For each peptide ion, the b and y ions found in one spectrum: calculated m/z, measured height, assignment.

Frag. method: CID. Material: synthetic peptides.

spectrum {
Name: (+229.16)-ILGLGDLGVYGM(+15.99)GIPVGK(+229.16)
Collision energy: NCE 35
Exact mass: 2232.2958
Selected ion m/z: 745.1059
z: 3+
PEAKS
	315.213	111 = y4++
	343.254	16 = b1+
	376.276	79 = y1+
	433.297	95 = y2+
	456.338	32 = b2+
	473.783	16 = y7++
	532.366	16 = y3+
	583.826	16 = y9++
	626.444	32 = b4+
	629.418	999 = y4+
	718.413	48 = y12++
	798.492	16 = b6+
	799.524	32 = y6+
	804.437	365 = y14++
	911.576	32 = b7+
	1003.581	16 = y8+
	1067.666	111 = b9+
	1230.729	48 = b10+
	1604.892	48 = b14+
}

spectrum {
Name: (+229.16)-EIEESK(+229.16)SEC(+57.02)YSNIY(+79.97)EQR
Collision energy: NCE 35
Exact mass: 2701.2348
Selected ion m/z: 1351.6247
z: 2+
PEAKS
	432.220	20 = y3+
	472.297	70 = b2+
	601.339	150 = b3+
	675.250	70 = y4+
	730.382	260 = b4+
	788.334	60 = y5+
	817.414	70 = b5+
	857.424	10 = b10++
	900.940	20 = b11++
	902.377	70 = y6+
	943.421	20 = y12++
	957.961	70 = b12++
	986.937	50 = y13++
	989.409	140 = y7+
	1014.503	70 = b13++
	1051.459	70 = y14++
	1115.980	20 = y15++
	1136.018	50 = b14++
	1152.472	140 = y8+
	1172.522	250 = y16++
	1174.672	240 = b6+
	1200.540	40 = b15++
	1261.704	110 = b7+
	1264.569	210 = b16++
	1312.503	999 = y9+
	1390.747	260 = b8+
	1441.545	30 = y10+
	1528.577	180 = y11+
	1550.777	60 = b9+
	1713.841	140 = b10+
	1800.873	60 = b11+
	1885.835	30 = y12+
	1914.916	80 = b12+
	1972.867	90 = y13+
}

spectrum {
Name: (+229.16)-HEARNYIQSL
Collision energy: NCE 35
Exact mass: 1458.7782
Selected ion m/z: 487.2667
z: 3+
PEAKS
	219.134	220 = y2+
	347.193	50 = y3+
	362.209	30 = b4++
	419.230	20 = b5++
	460.277	30 = y4+
	496.272	30 = b2+
	500.762	50 = b6++
	557.304	370 = b7++
	621.333	999 = b8++
	664.849	679 = b9++
}

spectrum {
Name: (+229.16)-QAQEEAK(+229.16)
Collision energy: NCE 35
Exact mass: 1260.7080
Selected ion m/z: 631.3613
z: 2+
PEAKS
	358.229	679 = b1+
	376.276	300 = y1+
	429.266	300 = b2+
	447.313	659 = y2+
	557.324	380 = b3+
	576.355	519 = y3+
	686.367	460 = b4+
	705.398	370 = y4+
	815.410	719 = b5+
	833.457	320 = y5+
	886.447	280 = b6+
	904.494	999 = y6+
}

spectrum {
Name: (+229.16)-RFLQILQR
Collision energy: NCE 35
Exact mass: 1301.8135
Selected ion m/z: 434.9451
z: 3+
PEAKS
	175.119	539 = y1+
	193.639	130 = b1++
	208.634	40 = y3++
	265.176	20 = y4++
	267.173	100 = b2++
	303.178	250 = y2+
	323.716	150 = b3++
	329.206	30 = y5++
	385.748	30 = y6++
	386.271	80 = b1+
	387.745	619 = b4++
	416.262	989 = y3+
	444.287	619 = b5++
	500.829	899 = b6++
	529.346	729 = y4+
	564.858	999 = b7++
	646.424	70 = b3+
	657.404	210 = y5+
	770.488	70 = y6+
	774.482	80 = b4+
	887.566	70 = b5+
	917.557	40 = y7+
	1000.651	110 = b6+
}

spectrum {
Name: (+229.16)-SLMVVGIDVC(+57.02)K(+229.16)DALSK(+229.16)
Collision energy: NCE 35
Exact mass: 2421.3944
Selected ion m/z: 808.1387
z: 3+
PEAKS
	317.202	70 = b1+
	376.276	70 = y1+
	430.286	120 = b2+
	463.308	130 = y2+
	560.361	70 = y6++
	561.327	240 = b3+
	576.392	70 = y3+
	640.376	110 = y7++
	647.429	380 = y4+
	660.395	320 = b4+
	689.910	999 = y8++
	747.424	150 = y9++
	759.464	260 = b5+
	762.456	120 = y5+
	816.485	110 = b6+
	830.980	40 = b11++
	832.476	320 = y11++
	882.010	340 = y12++
	888.494	629 = b12++
	924.012	150 = b13++
	929.569	80 = b7+
	931.545	240 = y13++
	980.554	160 = b14++
	997.065	240 = y14++
	1024.070	90 = b15++
	1044.596	360 = b8+
	1053.607	170 = y15++
	1119.714	30 = y6+
	1143.665	30 = b9+
	1279.744	20 = y7+
	1303.695	20 = b10+
	1378.813	20 = y8+
	1493.840	20 = y9+
	1606.924	20 = y10+
	1663.945	20 = y11+
}

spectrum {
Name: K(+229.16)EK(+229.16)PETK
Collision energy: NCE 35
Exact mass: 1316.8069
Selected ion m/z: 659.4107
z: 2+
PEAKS
	248.160	120 = y2+
	377.203	260 = y3+
	416.260	130 = y5++
	471.313	619 = b4++
	474.256	140 = y4+
	480.782	30 = y6++
	487.308	999 = b2+
	535.834	70 = b5++
	586.358	190 = b6++
	831.514	829 = y5+
	844.566	80 = b3+
	941.618	190 = b4+
	960.556	460 = y6+
	1070.661	210 = b5+
	1171.709	20 = b6+
}

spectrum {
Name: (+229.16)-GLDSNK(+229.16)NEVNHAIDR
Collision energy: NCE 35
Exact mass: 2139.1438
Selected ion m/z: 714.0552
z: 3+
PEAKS
	287.192	30 = b1+
	290.146	20 = y2+
	363.188	10 = y6++
	400.276	40 = b2+
	403.230	10 = y3+
	412.722	10 = y7++
	474.267	60 = y4+
	477.244	20 = y8++
	515.303	639 = b3+
	534.265	20 = y9++
	537.321	60 = b6++
	594.343	110 = b7++
	602.335	50 = b4+
	611.326	80 = y5+
	658.864	390 = b8++
	725.369	60 = y6+
	765.420	290 = b10++
	813.431	519 = y12++
	824.437	150 = y7+
	833.949	110 = b11++
	869.468	130 = b12++
	870.945	40 = y13++
	926.010	120 = b13++
	927.487	60 = y14++
	953.480	50 = y8+
	983.523	999 = b14++
	1067.523	30 = y9+
	1316.721	10 = b8+
	1415.789	20 = b9+
}

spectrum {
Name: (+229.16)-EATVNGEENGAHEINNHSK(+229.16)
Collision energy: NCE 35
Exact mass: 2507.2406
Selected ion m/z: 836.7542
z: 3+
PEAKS
	359.213	60 = b1+
	376.276	110 = y1+
	414.730	20 = y5++
	430.250	60 = b2+
	463.308	240 = y2+
	471.272	40 = y6++
	531.298	90 = b3+
	535.793	70 = y7++
	600.367	230 = y3+
	604.323	270 = y8++
	630.366	130 = b4+
	639.841	70 = y9++
	668.352	120 = y10++
	714.410	170 = y4+
	719.842	470 = b12++
	725.373	180 = y11++
	744.409	160 = b5+
	784.363	999 = b13++
	789.895	110 = y12++
	801.430	120 = b6+
	828.453	220 = y5+
	840.905	30 = b14++
	854.416	20 = y13++
	882.927	50 = y14++
	897.926	150 = b15++
	930.473	210 = b7+
	939.948	110 = y15++
	941.537	390 = y6+
	954.948	230 = b16++
	989.482	60 = y16++
	1023.477	190 = b17++
	1040.006	90 = y17++
	1059.516	240 = b8+
	1066.993	70 = b18++
	1070.579	210 = y7+
	1075.525	140 = y18++
	1173.558	110 = b9+
	1207.638	100 = y8+
	1230.580	70 = b10+
	1278.675	20 = y9+
	1301.617	320 = b11+
	1335.697	10 = y10+
	1438.676	40 = b12+
	1567.719	10 = b13+
	1680.803	10 = b14+
}

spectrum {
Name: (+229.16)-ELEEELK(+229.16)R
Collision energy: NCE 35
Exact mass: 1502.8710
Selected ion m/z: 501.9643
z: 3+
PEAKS
	175.119	133 = y1+
	323.234	500 = y3++
	359.213	133 = b1+
	387.755	766 = y4++
	452.277	833 = y5++
	472.297	300 = b2+
	516.798	83 = y6++
	573.340	416 = y7++
	601.339	616 = b3+
	645.461	17 = y3+
	665.387	999 = b7++
	730.382	466 = b4+
	859.425	266 = b5+
	972.509	33 = b6+
}

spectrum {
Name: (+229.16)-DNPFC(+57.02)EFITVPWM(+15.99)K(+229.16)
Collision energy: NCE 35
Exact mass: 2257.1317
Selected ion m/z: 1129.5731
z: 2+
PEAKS
	345.197	45 = b1+
	376.276	75 = y1+
	459.240	194 = b2+
	523.311	30 = y2+
	556.293	30 = b3+
	703.361	75 = b4+
	806.443	999 = y4+
	863.392	89 = b5+
	905.512	119 = y5+
	992.435	283 = b6+
	1006.559	224 = y6+
	1139.503	253 = b7+
	1252.587	492 = b8+
	1266.712	89 = y8+
	1353.635	283 = b9+
	1395.754	45 = y9+
	1452.703	447 = b10+
	1555.785	30 = y10+
	1735.835	75 = b12+
	1799.906	45 = y12+
	1913.949	15 = y13+
}

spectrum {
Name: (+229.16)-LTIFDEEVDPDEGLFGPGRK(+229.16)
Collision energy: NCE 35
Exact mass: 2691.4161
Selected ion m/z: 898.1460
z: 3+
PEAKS
	343.254	20 = b1+
	376.276	10 = y1+
	444.302	20 = b2+
	502.316	20 = y7++
	530.827	80 = y8++
	557.386	20 = b3+
	595.348	170 = y9++
	686.451	10 = y4+
	701.388	999 = y11++
	704.454	30 = b4+
	743.473	20 = y5+
	758.901	20 = y12++
	808.436	30 = y13++
	819.481	90 = b5+
	890.541	20 = y6+
	937.478	70 = y15++
	948.524	20 = b6+
	994.992	20 = y16++
	1068.526	40 = y17++
	1077.567	30 = b7+
	1125.068	20 = y18++
	1175.592	40 = y19++
	1176.635	40 = b8+
	1189.689	10 = y9+
	1291.662	340 = b9+
	1401.769	30 = y11+
	1503.742	30 = b11+
}

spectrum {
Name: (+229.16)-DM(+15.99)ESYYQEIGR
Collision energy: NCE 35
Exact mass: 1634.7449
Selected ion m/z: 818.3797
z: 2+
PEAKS
	232.140	10 = y2+
	345.224	999 = y3+
	474.267	90 = y4+
	492.233	70 = b2+
	621.275	10 = b3+
	708.307	100 = b4+
	871.370	350 = b5+
	928.452	170 = y7+
	1015.484	629 = y8+
	1034.434	210 = b6+
	1144.527	180 = y9+
	1162.492	110 = b7+
	1291.562	749 = y10+
	1404.619	100 = b9+
	1461.641	130 = b10+
}